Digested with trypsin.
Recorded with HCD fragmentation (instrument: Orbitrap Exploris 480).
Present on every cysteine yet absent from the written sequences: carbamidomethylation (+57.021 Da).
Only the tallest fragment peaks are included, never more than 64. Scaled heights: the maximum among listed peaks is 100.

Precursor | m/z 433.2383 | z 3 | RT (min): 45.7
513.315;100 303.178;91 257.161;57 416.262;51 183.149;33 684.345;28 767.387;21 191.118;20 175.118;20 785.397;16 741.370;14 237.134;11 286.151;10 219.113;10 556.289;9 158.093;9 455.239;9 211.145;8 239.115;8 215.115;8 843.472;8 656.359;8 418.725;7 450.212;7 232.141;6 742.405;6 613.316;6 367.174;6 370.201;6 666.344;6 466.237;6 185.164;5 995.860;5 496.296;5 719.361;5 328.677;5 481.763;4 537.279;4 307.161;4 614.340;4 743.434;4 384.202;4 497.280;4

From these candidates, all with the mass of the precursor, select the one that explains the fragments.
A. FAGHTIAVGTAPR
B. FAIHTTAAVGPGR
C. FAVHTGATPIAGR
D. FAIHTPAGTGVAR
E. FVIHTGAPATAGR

C

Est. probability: 99%
Fragment matches: y1 175.12, y2 232.14, y3 303.18, y4 416.26, y5 513.32, y5++ 257.16, y9 843.47, b2 219.11, b4 455.24, b5 556.29, b6 613.32, b6++ 307.16, b7 684.35, b8 785.40, y1-NH3 158.09, y2-NH3 215.12, y3-NH3 286.15, y5-NH3 496.30, y10-H2O++ 481.76, b7-H2O 666.34, b8-H2O 767.39, b8-H2O++ 384.20, a2 191.12, PI-CO internal 183.15, PI internal 211.15, VH internal 237.13, HT internal 239.12, HTGA internal 367.17